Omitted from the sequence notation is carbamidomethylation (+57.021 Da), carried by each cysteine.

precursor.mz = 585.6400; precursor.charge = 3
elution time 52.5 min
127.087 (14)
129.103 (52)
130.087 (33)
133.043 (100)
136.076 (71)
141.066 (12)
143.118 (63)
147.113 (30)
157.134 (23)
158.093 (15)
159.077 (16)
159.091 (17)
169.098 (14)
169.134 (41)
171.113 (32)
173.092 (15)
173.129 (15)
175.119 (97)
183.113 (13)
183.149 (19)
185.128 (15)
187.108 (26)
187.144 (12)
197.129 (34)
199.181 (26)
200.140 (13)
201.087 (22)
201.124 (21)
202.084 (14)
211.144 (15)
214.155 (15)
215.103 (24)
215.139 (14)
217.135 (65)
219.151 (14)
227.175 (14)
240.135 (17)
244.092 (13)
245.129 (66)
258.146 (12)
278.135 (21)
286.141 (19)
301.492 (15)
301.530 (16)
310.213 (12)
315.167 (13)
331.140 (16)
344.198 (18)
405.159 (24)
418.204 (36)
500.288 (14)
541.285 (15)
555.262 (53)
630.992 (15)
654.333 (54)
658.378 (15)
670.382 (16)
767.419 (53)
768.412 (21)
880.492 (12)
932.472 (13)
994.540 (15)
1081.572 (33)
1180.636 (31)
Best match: AVCPFVSNILVHGADR (confidence 99%)
Modified residues: only the fixed ones | Formula: C77H123N23O22S | Mass error: +2.7 ppm | Matched intensity: 42% | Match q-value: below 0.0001 | Protein: AMP-dependent synthetase/ligase (OGH68_11605, A0ABY6I892) | Location: 510-525 | Taxon: Streptomyces peucetius | Neutral mass: 1753.898 Da
Fragment matches: 133.043 [imm(C(cam))], 175.119 [y1], 143.118 [a2], 654.333 [y6], 767.419 [y7], 555.262 [y5], 418.204 [y4], 1081.572 [y10], 171.113 [b2], 1180.636 [y11], 405.159 [int(CPF)], 278.135 [y5^2], 344.198 [int(PFV)], 331.140 [b3], 994.540 [y9], 541.285 [y10^2], 158.093 [y1-NH3], 244.092 [int(GAD)], 315.167 [int(SNI)], 880.492 [y8]

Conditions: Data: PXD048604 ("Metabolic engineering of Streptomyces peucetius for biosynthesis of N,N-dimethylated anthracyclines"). The sample analysed here came from Streptomyces peucetius subsp. caesius. Peptides were generated by digestion with trypsin. Measured on Q Exactive HF (HCD).